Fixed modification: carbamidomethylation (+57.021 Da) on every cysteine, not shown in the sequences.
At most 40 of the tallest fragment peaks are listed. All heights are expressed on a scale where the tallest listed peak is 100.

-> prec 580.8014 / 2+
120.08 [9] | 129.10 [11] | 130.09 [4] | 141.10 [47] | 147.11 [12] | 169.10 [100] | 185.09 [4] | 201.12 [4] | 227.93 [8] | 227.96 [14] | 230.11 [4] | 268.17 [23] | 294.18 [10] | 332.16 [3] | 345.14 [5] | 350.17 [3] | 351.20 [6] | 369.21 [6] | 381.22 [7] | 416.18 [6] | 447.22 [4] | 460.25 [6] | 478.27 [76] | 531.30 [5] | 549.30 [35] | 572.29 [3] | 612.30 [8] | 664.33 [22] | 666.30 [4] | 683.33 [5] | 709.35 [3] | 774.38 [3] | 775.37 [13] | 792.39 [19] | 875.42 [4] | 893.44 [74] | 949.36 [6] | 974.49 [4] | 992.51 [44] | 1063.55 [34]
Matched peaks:
147.11 y1
294.18 y2
381.22 y3
478.27 y4
549.30 y5
664.33 y6
792.39 y7
893.44 y8
447.22 y8++
992.51 y9
1063.55 y10
169.10 b2
268.17 b3
369.21 b4
612.30 b6
683.33 b7
129.10 y1-H2O
130.09 y1-NH3
460.25 y4-H2O
531.30 y5-H2O
774.38 y7-H2O
775.37 y7-NH3
875.42 y8-H2O
974.49 y9-H2O
351.20 b4-H2O
666.30 b7-NH3
141.10 a2
185.09 internal PS
201.12 internal VT
230.11 internal TQ
332.16 internal PSF
345.14 internal TQD
416.18 internal TQDA
120.08 Imm-F
Rank 1: PAVTQDAPSFK (0.99)
Modifications: none
Elemental formula: C52H81N13O17
Calculated monoisotopic mass: 1159.5873 Da
Mass error: +0.8 ppm
Matched intensity: 94%
Precursor neutral mass: 1159.588 Da
Termini: one end was not made by the enzyme
Order taken from the database: none

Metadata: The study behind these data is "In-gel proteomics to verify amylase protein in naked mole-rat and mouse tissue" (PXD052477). Organisms in this study: Mus musculus and Heterocephalus glaber. Sample details: extract: in-gel tryptic digest. Protease used: trypsin. These are HCD spectra acquired on Orbitrap Exploris 480.